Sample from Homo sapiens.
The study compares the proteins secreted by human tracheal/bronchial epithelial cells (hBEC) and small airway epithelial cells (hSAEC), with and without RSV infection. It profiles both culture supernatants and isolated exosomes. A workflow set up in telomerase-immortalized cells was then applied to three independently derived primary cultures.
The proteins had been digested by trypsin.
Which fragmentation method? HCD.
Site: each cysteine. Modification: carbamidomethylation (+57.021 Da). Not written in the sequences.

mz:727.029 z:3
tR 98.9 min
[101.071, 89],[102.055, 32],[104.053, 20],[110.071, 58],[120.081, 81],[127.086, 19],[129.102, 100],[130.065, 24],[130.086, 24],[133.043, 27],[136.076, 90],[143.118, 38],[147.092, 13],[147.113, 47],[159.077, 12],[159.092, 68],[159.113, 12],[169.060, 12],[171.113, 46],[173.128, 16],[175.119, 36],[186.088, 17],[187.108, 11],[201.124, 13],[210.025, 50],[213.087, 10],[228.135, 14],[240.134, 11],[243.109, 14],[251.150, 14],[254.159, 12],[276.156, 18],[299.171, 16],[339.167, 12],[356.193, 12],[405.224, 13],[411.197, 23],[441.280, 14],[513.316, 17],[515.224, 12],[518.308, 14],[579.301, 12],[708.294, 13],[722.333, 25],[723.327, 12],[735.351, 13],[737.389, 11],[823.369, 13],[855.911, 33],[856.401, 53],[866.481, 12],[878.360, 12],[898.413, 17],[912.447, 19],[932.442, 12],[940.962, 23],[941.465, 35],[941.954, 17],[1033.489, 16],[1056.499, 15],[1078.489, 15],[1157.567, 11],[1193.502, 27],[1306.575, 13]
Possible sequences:
- LGQGIGPIHLN(+0.98)EIQCTGNEK 90%
- LGQGIGPIHLNEIQ(+0.98)CTGNEK 10%
Localization is not certain.
Modifications: deamidation on N11
Chemical formula: C92H151N27O32S
Organism: Homo sapiens
Stretches of unproven order: G6-I8, E12-Q14, C15-N18
Peaks accounted for, assuming the first: 129.102 y1-H2O, 101.071 imm. Q, 110.071 imm. H, 147.113 y1, 171.113 b2, 143.118 a2, 941.465 y17++ isotope, 855.911 y15++, 102.055 imm. E, 133.043 imm. C(cam), 1193.502 y10, 722.333 y12++, 130.086 y1-NH3, 940.962 y17++, 912.447 y16++, 276.156 y2, 1033.489 y19++, 299.171 b3, 1078.489 y9, 228.135 int(GIG), 243.109 int(GQG), 1306.575 y11, 708.294 y6, 405.224 int(GPIH), 356.193 b4, 339.167 b4-NH3, 932.442 y17-NH3++